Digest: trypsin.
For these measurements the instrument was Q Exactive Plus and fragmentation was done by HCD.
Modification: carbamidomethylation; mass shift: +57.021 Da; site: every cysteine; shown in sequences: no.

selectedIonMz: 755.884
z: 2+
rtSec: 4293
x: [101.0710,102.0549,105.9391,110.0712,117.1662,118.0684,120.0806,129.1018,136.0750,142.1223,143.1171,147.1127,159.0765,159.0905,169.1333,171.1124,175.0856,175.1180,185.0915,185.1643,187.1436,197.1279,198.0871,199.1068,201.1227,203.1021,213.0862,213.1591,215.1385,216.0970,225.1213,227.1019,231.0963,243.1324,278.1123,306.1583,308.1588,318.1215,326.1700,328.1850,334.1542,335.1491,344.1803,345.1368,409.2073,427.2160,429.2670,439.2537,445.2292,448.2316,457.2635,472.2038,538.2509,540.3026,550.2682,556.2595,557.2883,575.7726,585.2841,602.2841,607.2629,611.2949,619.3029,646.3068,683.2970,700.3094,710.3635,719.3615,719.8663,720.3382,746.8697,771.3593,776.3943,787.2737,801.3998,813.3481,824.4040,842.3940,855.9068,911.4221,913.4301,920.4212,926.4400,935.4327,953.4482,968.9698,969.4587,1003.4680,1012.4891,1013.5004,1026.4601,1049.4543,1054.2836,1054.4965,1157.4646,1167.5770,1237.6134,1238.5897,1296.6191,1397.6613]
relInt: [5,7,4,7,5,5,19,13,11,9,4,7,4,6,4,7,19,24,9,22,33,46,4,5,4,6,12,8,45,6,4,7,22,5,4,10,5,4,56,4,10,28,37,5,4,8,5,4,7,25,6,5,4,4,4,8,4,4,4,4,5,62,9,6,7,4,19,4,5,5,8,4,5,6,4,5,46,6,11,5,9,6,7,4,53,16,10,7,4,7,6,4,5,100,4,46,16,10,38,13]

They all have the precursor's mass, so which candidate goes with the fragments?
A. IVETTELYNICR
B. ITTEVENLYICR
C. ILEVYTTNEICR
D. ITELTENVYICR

Answer: D
Matched b and y ions stand at 6 for A, 8 for B, 4 for C and 15 for D.

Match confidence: 99%
Peaks accounted for:
y8: 1054.4965
y4: 611.2949
b3-H2O: 326.1700
y7: 953.4482
b2-H2O: 197.1279
y9: 1167.5770
y6: 824.4040
b2: 215.1385
y10: 1296.6191
b3: 344.1803
a2: 187.1436
y2: 335.1491
y3: 448.2316
y1: 175.1180
TE internal: 231.0963
y5: 710.3635
y11: 1397.6613
TE-H2O internal: 213.0862
immonium Y: 136.0750
parent-H2O 2+: 746.8697
TELT internal: 445.2292
immonium E: 102.0549
b4: 457.2635
TE-CO internal: 203.1021
a4: 429.2670
TEN internal: 345.1368
EL internal: 243.1324
b5-H2O: 540.3026
y7-H2O: 935.4327
b7: 801.3998
EL-H2O internal: 225.1213
y2-NH3: 318.1215
b4-H2O: 439.2537